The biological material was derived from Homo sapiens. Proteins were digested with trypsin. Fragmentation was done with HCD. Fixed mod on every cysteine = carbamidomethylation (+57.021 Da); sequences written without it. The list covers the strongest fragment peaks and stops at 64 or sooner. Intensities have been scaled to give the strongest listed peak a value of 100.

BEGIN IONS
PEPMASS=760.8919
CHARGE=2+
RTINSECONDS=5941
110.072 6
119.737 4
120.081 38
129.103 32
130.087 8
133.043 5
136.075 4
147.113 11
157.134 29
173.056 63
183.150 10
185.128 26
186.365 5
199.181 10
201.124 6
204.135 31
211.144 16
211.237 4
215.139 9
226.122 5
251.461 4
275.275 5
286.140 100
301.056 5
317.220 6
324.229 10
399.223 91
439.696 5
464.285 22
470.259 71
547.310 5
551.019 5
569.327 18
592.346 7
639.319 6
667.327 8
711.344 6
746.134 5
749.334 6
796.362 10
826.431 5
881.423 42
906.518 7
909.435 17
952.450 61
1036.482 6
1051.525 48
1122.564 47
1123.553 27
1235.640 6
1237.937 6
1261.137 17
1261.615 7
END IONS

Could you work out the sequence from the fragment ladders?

Since the precursor at m/z 760.8919 has charge 2+, its neutral mass is 1519.769 Da.

y ions in order from the C-terminus, measured from water plus a proton (19.018):
y1 147.113: +128.095 = K
y2 204.135: +57.022 = G
y3 317.220: +113.085 = L/I
y4 464.285: +147.065 = F
y5 592.346: +128.061 = Q
y7 881.423: +289.077 = a gap, perhaps C(+57.02) + E
y8 952.450: +71.027 = A
y9 1051.525: +99.075 = V
y10 1122.564: +71.039 = A
y11 1235.640: +113.076 = L/I
Taking the last y ion from MH+ leaves 285.14 = a gap, perhaps E + R, or V + W

Starting from a proton (1.007), the b series reads from the N-terminus:
b? 173.056: +172.049 = a gap, perhaps D + G
b? 286.140: +113.084 = L/I
b? 399.223: +113.083 = L/I
b? 470.259: +71.036 = A
b? 569.327: +99.068 = V

Combined: <gap 172.049>LLAVA<gap 289.077>QFLGK. These steps give only the mass of each gap. I and L are not distinguished.

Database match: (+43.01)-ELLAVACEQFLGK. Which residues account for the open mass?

- (+43.01)-E: calculated 172.048, observed 172.049
- C(+57.02)E: calculated 289.073, observed 289.077
Total: 1519.770 Da calculated, 1519.769 Da from the precursor.

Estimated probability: 99%
Labelled peaks: 120.081 = Imm-F; 129.103 = y1-H2O; 130.087 = y1-NH3; 133.043 = Imm-C(cam); 147.113 = y1; 157.134 = internal LA-CO; 173.056 = b1; 185.128 = internal LA; 204.135 = y2; 286.140 = b2; 317.220 = y3; 399.223 = b3; 464.285 = y4; 470.259 = b4; 569.327 = b5; 592.346 = y5; 881.423 = y7; 952.450 = y8; 1051.525 = y9; 1122.564 = y10; 1235.640 = y11